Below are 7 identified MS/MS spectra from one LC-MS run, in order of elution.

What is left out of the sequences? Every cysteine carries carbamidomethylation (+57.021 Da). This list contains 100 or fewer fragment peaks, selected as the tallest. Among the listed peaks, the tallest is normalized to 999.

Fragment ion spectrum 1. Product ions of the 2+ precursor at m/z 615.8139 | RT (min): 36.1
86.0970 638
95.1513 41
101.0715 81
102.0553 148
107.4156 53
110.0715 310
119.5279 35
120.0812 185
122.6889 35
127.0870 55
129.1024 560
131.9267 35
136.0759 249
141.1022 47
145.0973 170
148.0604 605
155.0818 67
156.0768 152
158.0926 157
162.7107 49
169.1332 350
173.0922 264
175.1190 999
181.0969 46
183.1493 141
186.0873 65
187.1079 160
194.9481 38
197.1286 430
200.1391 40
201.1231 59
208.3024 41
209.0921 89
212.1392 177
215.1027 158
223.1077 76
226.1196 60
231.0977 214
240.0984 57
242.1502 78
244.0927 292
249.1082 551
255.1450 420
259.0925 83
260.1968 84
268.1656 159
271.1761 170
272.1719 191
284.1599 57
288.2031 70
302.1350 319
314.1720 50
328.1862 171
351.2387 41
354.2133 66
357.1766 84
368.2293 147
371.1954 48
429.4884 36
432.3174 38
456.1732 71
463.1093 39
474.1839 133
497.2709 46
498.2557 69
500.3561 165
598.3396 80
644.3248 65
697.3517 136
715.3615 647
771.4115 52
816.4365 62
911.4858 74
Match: KLEGDTAPVATE, very likely, 90%
Chemical formula: C52H87N13O21; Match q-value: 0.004
Assigned peaks:
86.10: Imm-L/I
102.06: Imm-E
148.06: y1+
231.10: y2-H2O+
249.11: y2+
268.17: int APV
302.14: y3-H2O+
498.26: y5-H2O+
644.32: b6+
697.35: b7-H2O+
715.36: b7+
911.49: b9+

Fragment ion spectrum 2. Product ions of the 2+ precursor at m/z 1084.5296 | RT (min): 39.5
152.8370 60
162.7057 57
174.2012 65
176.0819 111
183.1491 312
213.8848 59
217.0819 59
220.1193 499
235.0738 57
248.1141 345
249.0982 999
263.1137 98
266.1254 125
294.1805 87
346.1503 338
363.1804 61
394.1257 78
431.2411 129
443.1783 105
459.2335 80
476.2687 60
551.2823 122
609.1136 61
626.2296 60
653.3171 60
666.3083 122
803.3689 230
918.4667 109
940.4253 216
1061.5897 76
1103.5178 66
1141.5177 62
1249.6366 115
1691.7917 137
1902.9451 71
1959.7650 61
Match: QHPLPSEEPLVHHDAGEFK via the M+1 peak, near certain, 99%
Chemical formula: C97H143N27O30; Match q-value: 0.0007
Assigned peaks:
217.08: int SE
248.11: b2-H2O+
249.10: b2-NH3+
266.13: b2+
294.18: y2+
346.15: b3-NH3+
363.18: b3+
443.18: int PSEE
459.23: b4-NH3+
476.27: b4+
551.28: y5+
653.32: int PLPSEE
666.31: y6+
803.37: y7+
940.43: y8+
1249.64: y11+
1691.79: y15+

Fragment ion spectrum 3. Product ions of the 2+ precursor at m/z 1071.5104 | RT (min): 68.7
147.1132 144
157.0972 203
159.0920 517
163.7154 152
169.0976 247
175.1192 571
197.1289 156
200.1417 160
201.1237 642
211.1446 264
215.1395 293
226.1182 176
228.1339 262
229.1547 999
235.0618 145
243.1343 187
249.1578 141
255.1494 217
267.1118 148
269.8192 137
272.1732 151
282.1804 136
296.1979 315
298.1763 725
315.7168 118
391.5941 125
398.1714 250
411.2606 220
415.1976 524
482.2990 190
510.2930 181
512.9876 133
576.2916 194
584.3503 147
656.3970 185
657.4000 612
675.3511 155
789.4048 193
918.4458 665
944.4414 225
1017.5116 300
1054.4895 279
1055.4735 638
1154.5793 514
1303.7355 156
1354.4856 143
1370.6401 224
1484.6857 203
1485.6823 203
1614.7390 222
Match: WLDLENSEHVENVCLQR via the M+1 peak, near certain, 99%
Chemical formula: C91H141N27O31S; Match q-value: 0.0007
Assigned peaks:
159.09: Imm-W
175.12: y1+
272.17: a2+
415.20: b3+
576.29: y4+
675.35: y5+
789.40: y6+
918.45: y7+
1017.51: y8+
1154.58: y9+
1370.64: y11+
1484.69: y12+
1485.68: y12+ isotope

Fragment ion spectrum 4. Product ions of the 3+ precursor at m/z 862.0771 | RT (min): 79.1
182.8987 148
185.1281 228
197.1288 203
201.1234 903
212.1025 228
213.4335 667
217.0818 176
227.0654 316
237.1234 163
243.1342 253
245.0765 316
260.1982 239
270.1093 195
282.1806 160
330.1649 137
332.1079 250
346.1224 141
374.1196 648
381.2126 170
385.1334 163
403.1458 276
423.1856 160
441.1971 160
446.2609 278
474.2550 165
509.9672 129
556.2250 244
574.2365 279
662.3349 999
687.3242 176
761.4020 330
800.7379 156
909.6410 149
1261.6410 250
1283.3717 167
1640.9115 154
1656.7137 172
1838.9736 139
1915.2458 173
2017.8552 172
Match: SIEDEILKGDDGETGYTVSEDALK, very likely, 90%
Chemical formula: C109H174N26O46; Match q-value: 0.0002
Assigned peaks:
201.12: b2+
260.20: y2+
330.16: b3+
332.11: int SED
374.12: int EDE
381.21: y7++
403.15: int DGET
423.19: int TGYT
446.26: y4+
556.23: b5-H2O+
574.24: b5+
662.33: y6+
687.32: b6+
761.40: y7+
1656.71: y16+

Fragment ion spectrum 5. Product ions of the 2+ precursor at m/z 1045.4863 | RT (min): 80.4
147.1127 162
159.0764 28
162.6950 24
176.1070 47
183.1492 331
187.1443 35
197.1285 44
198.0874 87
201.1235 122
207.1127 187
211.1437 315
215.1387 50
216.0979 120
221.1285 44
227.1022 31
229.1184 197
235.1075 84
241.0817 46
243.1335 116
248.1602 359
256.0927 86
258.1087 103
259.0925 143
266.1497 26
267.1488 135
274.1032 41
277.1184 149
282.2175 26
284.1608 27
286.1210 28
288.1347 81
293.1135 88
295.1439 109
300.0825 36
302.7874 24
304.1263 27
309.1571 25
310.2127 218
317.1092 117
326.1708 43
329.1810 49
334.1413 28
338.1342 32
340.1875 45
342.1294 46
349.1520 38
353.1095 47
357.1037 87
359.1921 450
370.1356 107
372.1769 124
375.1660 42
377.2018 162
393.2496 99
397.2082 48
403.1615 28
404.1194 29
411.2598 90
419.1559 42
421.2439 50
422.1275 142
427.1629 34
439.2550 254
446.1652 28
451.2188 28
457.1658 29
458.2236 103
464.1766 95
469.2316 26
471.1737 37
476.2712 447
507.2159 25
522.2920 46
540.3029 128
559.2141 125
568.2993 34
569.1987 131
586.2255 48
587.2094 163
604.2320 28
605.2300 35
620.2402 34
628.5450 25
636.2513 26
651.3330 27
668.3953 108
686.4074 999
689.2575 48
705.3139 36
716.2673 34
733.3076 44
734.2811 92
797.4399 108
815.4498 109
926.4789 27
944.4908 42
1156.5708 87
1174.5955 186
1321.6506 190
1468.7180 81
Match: FSNN(deam)GTFFETEEPIVETK, very likely, 90%
Chemical formula: C94H136N20O34
Assigned peaks:
147.11: y1+
159.08: int GT
183.15: int PI-CO
201.12: int VE-CO
207.11: a2+
211.14: int PI
227.10: int EP
229.12: int VE
235.11: b2+
241.08: int EE-H2O
248.16: y2+
256.09: int N(deam)GT-H2O
259.09: int EE
267.15: int FF-CO
274.10: int N(deam)GT
277.12: int FE
295.14: int FF
310.21: int PIV
317.11: int SNN(deam)
340.19: int EPI
349.15: b3+
359.19: y3-H2O+
377.20: y3+
439.26: int EPIV
446.17: b4-H2O+
464.18: b4+
469.23: int EEPI
476.27: y4+
540.30: int PIVET
604.23: b6-H2O+
668.40: y6-H2O+
686.41: y6+
797.44: y7-H2O+
815.45: y7+
926.48: y8-H2O+
944.49: y8+
1156.57: y10-H2O+
1321.65: y11+
1468.72: y12+

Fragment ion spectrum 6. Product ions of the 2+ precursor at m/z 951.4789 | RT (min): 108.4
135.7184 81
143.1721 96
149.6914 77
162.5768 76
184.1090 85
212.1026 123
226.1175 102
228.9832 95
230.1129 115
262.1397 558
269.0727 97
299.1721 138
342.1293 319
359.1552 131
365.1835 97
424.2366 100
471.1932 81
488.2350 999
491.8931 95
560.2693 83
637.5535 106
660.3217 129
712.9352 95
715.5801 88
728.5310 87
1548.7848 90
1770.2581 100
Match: QTELGQLMDLITAPEDK, very likely, 90%
Chemical formula: C81H136N20O30S; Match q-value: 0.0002
Assigned peaks:
212.10: b2-H2O+
230.11: b2+
262.14: y2+
299.17: int LGQ
342.13: b3-NH3+
359.16: b3+
488.24: y4+
660.32: y6+

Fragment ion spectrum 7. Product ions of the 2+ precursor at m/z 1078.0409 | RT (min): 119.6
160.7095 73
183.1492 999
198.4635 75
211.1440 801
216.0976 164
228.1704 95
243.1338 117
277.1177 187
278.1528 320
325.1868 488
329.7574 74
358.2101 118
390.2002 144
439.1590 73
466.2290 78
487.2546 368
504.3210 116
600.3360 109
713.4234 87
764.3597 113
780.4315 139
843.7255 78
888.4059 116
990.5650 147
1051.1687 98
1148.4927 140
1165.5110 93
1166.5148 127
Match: PLNTGFEEYNPIFELIMK, very likely, 90%
Chemical formula: C101H151N21O29S; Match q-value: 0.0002
Assigned peaks:
183.15: a2+
211.14: b2+
216.10: int NT
243.13: int EL
277.12: int FE
278.15: y2+
325.19: b3+
358.21: int PIF
390.20: int IFE
466.23: b5-NH3+
487.25: int PIFE
504.32: y4+
600.34: int PIFEL
713.42: int PIFELI
780.43: y6+
888.41: b8+
990.57: y8+
1148.49: b10-NH3+
1165.51: b10+
1166.51: b10+ isotope

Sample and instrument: The analysed material came from Saccharomyces cerevisiae. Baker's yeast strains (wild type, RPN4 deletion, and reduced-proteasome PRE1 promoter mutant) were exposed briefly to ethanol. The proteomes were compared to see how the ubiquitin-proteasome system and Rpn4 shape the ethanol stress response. Cells lysed by sonication in ProteaseMAX, reduced, alkylated, trypsin digested, desalted on Oasis HLB. Nano LC C18 (120 min gradient) on Q Exactive HF, DDA top 15. Sample conditions: medium: YPD. Proteins were subjected to digestion with trypsin. Recorded on Q Exactive HF.